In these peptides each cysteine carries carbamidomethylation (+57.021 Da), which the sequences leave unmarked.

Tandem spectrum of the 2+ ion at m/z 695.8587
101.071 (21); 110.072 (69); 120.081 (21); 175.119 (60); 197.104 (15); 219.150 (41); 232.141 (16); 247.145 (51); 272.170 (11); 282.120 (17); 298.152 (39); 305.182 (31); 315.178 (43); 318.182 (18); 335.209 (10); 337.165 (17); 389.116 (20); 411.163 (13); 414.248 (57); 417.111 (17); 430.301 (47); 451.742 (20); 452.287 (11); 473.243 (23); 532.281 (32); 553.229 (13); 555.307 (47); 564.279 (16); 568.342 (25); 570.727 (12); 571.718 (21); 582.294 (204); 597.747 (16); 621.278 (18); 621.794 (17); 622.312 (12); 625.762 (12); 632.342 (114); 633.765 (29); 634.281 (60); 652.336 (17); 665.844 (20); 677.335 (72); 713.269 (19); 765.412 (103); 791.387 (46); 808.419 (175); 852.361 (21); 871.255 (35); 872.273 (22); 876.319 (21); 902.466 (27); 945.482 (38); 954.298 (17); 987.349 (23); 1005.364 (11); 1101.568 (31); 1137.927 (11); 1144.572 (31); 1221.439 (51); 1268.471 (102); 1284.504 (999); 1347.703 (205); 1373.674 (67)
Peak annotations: 808.419 is y(6), 110.072 is H immonium, 175.119 is y(1), 247.145 is b(2), 791.387 is y(6)-NH3, 219.150 is a(2), 945.482 is y(7), 1144.572 is y(9), 473.243 is y(7)(2+), 101.071 is Q immonium, 120.081 is F immonium, 318.182 is b(3), 564.279 is y(9)-NH3(2+)
Match: FVAQHPNHK[Carbamyl]NR (moderate, 80%); something unlisted (very low, 20%)

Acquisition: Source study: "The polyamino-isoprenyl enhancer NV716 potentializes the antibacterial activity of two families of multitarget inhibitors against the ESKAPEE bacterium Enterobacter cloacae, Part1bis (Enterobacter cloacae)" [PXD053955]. Material from Enterobacter cloacae was analysed. Experimental condition: strain: ATCC 23355; material: cell lysate; extract: streptavidin enrichment of click-labelled proteins. Digestion: trypsin. MS instrument: Q Exactive Plus. Multiply charged fragments may be listed at their singly charged m/z, since the data were charge-deconvoluted.